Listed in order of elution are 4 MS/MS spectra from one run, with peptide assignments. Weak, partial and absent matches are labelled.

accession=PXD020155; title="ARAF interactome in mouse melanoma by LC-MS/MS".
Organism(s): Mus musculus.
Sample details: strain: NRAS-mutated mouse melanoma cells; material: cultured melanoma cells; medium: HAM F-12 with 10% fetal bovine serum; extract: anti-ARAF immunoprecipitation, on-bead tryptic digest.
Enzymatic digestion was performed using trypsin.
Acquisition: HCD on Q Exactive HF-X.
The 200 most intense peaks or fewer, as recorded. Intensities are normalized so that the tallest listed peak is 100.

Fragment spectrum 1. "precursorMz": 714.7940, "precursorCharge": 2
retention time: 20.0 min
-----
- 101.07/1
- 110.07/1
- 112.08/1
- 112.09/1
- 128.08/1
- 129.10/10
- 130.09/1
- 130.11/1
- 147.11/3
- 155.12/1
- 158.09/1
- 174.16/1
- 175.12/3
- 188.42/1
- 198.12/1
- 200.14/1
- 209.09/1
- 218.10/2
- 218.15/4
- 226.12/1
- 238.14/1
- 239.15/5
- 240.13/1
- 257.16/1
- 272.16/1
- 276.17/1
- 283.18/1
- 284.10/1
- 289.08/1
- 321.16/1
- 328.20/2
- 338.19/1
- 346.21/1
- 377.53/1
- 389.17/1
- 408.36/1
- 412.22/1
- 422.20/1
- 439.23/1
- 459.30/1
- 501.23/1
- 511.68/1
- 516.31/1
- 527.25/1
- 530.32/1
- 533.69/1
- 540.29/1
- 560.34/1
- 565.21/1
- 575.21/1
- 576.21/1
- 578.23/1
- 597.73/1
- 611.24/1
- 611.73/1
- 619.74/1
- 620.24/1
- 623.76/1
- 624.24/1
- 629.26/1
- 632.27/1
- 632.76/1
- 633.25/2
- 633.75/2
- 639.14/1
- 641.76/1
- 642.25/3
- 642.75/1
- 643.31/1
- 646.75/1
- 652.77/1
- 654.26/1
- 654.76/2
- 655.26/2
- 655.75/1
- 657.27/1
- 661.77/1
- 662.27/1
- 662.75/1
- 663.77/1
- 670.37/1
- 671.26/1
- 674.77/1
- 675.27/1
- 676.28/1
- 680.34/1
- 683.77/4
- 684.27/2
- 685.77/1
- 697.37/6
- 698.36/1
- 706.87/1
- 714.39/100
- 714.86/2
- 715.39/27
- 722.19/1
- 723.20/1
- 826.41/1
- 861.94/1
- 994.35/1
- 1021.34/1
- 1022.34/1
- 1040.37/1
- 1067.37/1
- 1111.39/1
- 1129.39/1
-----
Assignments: none made
Hits: unidentified

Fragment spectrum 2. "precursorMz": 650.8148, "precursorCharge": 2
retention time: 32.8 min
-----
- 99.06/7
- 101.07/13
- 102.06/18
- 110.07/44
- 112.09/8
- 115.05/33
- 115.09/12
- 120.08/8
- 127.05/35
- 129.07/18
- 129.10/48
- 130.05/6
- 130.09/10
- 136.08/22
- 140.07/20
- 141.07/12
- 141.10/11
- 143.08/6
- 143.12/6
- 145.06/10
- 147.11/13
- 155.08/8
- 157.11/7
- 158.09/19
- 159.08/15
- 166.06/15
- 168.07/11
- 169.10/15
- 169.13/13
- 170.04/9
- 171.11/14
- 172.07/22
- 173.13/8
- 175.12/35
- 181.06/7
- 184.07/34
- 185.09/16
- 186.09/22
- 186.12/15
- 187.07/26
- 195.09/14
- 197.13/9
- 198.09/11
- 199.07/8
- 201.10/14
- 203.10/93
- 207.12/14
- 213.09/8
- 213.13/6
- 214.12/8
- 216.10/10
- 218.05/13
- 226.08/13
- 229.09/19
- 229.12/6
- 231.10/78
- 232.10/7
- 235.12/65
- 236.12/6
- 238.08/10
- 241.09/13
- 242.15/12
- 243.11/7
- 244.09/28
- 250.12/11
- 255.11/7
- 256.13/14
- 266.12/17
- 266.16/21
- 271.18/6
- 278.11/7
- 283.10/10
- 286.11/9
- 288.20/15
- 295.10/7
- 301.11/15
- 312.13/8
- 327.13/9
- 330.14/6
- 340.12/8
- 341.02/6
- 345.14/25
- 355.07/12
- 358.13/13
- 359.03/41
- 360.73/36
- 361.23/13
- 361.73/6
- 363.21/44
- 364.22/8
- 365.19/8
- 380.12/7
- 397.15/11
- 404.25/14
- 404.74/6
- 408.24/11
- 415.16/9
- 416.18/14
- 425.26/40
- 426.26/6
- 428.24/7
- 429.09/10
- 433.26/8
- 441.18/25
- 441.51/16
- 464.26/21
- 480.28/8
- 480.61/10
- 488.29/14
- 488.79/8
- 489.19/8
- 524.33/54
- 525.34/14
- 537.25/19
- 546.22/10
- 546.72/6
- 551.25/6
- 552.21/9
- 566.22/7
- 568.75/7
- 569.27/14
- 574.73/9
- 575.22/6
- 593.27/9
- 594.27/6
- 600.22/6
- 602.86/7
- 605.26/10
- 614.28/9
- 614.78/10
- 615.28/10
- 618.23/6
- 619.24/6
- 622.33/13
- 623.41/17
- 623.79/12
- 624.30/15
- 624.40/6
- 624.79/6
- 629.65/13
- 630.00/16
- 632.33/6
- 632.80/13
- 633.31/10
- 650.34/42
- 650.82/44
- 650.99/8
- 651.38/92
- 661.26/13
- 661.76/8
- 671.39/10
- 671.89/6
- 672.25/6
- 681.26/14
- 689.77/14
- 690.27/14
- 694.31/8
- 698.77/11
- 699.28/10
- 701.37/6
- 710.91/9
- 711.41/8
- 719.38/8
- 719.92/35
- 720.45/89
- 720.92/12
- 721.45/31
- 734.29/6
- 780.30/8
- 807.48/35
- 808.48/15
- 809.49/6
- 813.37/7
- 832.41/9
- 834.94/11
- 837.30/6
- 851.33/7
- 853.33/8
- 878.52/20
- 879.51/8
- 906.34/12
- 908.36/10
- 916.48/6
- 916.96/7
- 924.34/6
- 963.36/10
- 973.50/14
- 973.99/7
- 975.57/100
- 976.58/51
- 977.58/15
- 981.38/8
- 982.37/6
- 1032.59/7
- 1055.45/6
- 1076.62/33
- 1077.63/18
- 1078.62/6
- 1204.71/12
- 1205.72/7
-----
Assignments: 147.11 y1 | 404.25 y3 | 186.09 b2 | 301.11 b3 | 358.13 b4 | 415.16 b5 | 129.10 y1-H2O | 130.09 y1-NH3 | 283.10 b3-H2O | 340.12 b4-H2O | 397.15 b5-H2O | 568.75 b11-H2O²⁺ | 158.09 a2 | 330.14 a4 | 102.06 imm(E) | 120.08 imm(F) | 136.08 imm(Y)
Hits:
1. NADGGFATYEKK (very low, 25%)

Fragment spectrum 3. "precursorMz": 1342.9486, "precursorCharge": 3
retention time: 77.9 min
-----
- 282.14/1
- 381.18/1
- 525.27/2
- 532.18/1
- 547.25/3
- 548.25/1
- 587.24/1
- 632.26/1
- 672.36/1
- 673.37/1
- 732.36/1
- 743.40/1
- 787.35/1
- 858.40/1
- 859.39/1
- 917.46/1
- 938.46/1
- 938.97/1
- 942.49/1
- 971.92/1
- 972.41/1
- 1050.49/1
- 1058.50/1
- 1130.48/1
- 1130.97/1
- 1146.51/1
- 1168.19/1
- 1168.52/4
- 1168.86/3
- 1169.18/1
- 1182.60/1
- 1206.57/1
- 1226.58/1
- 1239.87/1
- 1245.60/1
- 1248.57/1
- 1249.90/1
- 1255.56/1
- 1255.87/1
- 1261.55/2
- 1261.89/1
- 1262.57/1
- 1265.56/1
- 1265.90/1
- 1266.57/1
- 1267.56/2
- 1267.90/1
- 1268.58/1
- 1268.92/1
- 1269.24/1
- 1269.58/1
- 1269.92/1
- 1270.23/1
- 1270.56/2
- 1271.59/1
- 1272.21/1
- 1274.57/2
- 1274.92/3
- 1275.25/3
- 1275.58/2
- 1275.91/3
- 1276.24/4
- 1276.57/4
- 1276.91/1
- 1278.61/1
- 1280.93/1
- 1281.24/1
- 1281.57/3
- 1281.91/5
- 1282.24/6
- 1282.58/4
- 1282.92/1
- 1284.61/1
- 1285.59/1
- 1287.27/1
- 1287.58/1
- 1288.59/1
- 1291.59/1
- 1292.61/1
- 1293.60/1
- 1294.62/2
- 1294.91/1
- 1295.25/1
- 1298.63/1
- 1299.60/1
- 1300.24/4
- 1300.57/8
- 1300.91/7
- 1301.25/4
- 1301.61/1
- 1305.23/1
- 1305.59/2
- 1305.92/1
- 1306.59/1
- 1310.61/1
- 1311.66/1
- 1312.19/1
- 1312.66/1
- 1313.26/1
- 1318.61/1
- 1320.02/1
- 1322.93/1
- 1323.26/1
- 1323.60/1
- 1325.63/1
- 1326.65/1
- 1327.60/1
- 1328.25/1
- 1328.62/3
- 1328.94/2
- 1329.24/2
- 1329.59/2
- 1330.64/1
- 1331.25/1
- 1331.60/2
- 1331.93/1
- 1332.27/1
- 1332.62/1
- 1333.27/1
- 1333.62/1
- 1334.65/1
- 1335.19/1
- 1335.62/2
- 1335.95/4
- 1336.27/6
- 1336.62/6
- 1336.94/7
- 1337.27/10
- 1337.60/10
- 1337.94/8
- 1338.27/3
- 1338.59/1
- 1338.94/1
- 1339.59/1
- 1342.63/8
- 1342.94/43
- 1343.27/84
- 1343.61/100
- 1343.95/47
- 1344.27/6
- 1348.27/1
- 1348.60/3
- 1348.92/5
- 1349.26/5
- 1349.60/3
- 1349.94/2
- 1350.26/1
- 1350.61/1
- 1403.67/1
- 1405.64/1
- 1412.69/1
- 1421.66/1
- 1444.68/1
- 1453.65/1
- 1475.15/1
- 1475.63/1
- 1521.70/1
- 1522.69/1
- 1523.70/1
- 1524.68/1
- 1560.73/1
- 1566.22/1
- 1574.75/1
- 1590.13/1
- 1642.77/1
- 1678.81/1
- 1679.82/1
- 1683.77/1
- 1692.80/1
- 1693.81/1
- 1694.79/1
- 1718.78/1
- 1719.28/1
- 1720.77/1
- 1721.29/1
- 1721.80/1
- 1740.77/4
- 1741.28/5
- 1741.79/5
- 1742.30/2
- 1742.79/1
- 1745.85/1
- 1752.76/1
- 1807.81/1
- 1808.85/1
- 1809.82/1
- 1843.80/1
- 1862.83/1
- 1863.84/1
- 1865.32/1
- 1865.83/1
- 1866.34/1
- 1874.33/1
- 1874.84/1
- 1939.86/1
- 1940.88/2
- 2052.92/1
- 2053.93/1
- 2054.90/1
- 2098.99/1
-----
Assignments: none made
Hits: no reliable match

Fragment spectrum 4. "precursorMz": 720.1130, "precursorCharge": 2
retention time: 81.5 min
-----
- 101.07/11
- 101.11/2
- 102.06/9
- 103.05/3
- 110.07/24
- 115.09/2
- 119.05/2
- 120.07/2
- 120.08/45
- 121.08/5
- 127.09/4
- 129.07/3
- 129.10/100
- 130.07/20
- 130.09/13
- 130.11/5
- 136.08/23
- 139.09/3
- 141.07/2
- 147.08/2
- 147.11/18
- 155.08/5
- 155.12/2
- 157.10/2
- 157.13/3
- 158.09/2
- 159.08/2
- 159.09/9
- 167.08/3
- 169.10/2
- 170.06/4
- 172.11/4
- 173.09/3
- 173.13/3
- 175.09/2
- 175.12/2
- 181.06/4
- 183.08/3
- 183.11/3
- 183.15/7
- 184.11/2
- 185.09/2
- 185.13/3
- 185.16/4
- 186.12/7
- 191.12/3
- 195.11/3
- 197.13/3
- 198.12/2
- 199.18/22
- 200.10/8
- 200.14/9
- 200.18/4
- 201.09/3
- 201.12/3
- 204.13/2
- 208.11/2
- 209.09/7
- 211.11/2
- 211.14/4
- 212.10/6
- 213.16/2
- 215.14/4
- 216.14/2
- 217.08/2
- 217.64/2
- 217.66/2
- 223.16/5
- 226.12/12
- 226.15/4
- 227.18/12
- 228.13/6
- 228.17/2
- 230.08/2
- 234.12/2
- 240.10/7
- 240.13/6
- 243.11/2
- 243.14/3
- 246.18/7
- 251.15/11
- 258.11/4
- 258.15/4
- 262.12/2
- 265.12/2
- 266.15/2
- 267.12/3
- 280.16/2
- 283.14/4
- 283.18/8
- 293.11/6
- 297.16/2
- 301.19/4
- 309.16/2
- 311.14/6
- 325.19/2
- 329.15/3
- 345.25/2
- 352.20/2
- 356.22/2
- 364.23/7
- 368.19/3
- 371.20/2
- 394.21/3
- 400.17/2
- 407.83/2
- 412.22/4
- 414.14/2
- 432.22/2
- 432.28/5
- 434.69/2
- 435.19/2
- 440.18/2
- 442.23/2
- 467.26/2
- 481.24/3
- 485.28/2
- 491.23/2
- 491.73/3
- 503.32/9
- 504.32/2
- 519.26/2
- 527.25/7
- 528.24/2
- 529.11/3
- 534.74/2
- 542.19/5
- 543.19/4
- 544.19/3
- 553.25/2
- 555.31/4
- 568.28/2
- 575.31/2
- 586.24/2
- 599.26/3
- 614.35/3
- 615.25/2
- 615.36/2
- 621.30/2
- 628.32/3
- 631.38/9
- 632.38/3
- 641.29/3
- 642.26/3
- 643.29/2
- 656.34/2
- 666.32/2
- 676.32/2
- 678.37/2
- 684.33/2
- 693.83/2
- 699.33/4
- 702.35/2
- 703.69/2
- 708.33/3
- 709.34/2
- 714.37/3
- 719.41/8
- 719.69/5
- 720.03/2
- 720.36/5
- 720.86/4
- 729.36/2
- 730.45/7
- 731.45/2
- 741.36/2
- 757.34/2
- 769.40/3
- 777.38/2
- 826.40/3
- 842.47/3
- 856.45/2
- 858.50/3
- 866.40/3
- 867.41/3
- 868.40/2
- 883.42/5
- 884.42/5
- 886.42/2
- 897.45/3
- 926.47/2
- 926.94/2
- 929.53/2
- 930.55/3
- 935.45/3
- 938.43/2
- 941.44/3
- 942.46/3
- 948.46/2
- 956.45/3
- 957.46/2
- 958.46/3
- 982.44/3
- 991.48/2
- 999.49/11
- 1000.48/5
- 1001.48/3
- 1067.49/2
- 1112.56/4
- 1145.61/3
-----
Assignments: none made
Hits: none found